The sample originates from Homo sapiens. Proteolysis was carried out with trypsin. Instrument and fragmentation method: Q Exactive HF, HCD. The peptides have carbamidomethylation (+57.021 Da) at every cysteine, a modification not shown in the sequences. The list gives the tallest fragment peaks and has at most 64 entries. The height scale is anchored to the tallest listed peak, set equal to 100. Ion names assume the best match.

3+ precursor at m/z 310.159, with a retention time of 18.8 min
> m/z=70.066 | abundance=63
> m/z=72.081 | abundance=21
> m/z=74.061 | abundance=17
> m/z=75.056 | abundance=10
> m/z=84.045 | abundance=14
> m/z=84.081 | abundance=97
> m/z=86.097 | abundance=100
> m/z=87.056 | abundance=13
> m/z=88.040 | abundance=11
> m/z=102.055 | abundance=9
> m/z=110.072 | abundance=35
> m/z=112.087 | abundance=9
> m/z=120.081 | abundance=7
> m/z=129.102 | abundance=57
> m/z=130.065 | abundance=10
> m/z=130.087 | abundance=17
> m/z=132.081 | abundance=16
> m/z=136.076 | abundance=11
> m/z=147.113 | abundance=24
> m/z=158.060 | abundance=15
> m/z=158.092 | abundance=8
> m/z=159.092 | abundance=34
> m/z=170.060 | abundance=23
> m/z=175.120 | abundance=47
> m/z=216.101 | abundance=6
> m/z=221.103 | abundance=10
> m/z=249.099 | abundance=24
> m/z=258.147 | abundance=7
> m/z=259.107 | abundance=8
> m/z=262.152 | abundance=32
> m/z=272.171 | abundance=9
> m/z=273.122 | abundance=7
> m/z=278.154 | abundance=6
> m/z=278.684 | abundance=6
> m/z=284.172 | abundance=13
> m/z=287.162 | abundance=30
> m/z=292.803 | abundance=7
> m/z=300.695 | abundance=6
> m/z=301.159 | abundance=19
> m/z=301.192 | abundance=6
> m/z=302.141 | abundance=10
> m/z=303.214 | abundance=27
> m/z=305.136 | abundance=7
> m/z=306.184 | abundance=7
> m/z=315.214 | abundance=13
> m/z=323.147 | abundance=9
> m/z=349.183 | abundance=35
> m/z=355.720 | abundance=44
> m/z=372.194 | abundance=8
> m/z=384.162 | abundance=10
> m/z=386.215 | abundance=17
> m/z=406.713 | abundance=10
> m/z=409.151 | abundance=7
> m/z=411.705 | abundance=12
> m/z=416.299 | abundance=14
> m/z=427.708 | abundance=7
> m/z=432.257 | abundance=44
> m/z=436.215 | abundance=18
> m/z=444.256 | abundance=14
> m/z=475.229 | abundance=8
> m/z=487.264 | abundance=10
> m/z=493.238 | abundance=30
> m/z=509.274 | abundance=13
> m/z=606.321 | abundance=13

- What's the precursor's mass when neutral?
  927.455 Da [(m/z − 1.00728) × 3].

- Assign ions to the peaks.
  175.12 (y1 +R) | 262.15 (y2 +S) | 349.18 (y3 +S) | 436.22 (y4 +S) | 493.24 (y5 +G) | 606.32 (y6 +L) | 372.19 (y7++ +H) | 323.15 (b3 +GQH) | 475.23 (y5-H2O) | 427.71 (y8-NH3++) | 305.14 (b3-H2O) | 158.09 (a2) | 258.15 (int LGS) | 84.05 (Q-NH3 immonium) | 86.10 (L/I immonium) | 110.07 (H immonium) | 112.09 (R-NH3 immonium)

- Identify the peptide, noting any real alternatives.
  {"GQHLGSSSR": "99%"}

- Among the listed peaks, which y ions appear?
  y1, y2, y3, y4, y5, y6 and y7.

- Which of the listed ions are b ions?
  b3.